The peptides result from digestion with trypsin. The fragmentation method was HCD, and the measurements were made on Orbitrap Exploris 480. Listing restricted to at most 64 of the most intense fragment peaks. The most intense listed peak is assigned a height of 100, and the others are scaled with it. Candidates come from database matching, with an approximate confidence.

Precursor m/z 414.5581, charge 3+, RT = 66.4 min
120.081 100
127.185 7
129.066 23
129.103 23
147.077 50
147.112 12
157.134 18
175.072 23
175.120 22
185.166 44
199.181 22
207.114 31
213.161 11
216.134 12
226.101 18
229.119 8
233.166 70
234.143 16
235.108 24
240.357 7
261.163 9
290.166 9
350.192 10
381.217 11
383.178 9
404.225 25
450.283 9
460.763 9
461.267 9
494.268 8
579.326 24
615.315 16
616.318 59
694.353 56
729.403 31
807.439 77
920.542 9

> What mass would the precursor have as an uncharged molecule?
With 1.00728 as the proton mass, (m/z − 1.00728) × 3 = 1240.652 Da.

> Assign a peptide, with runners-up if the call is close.
* SSFILDEFKR | 99%

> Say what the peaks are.
175.120 y1+; 450.283 y3+; 579.326 y4+; 290.166 y4++; 694.353 y5+; 807.439 y6+; 404.225 y6++; 460.763 y7++; 175.072 b2+; 147.077 a2+; 207.114 int(SF-CO); 229.119 int(LD); 233.166 int(FI-CO); 235.108 int(SF); 261.163 int(FI); 120.081 Imm-F; 461.267 y7++ M+1

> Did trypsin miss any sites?
The number of missed sites is 1: after K9.

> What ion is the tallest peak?
m/z 120.081 is due to Imm-F, that is, the immonium ion of phenylalanine.

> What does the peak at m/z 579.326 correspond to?
At m/z 579.326 the ion is y4+, which denotes the last 4 residues (EFKR), charge 1+.

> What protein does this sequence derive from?
Elongation factor 1-gamma (EEF1G, A0A6J0VAB1, Pogona vitticeps), residues 281 to 290.